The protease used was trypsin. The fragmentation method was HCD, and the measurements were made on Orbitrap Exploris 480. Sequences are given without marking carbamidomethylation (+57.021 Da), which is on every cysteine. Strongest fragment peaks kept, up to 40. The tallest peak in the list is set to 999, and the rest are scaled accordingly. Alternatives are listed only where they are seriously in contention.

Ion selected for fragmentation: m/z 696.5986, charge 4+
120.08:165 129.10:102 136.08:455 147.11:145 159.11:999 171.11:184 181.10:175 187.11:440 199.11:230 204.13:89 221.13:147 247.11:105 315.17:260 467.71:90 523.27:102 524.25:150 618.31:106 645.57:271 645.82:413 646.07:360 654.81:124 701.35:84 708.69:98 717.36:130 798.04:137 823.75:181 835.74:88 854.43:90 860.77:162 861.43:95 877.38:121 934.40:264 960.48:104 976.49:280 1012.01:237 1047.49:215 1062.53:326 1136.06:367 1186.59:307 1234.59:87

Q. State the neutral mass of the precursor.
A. Taking the proton mass 1.00728 off the m/z and then multiplying by 4 gives 2782.365 Da.

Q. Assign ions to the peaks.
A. 120.08 = F immonium | 129.10 = y(1)-H2O | 136.08 = Y immonium | 147.11 = y(1) | 159.11 = a(2) | 171.11 = internal LG | 181.10 = internal PT-H2O | 187.11 = b(2) | 199.11 = internal PT | 315.17 = b(3) | 467.71 = y(9)^2+ | 523.27 = y(5) | 524.25 = y(10)^2+ | 708.69 = y(20)^3+ | 717.36 = y(7) | 823.75 = y(23)^3+ | 877.38 = y(8) | 934.40 = y(9) | 976.49 = y(18)^2+ | 1012.01 = y(19)^2+ | 1062.53 = b(20)^2+ | 1136.06 = y(21)^2+ | 1186.59 = y(22)^2+

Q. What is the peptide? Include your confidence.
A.
1. SVQPTFTASQYRALSVLGCGHTSSTK 0.99

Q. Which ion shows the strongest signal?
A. The ion a(2) gives the peak at m/z 159.11; it corresponds to the first 2 residues (SV), charge 1+, minus CO.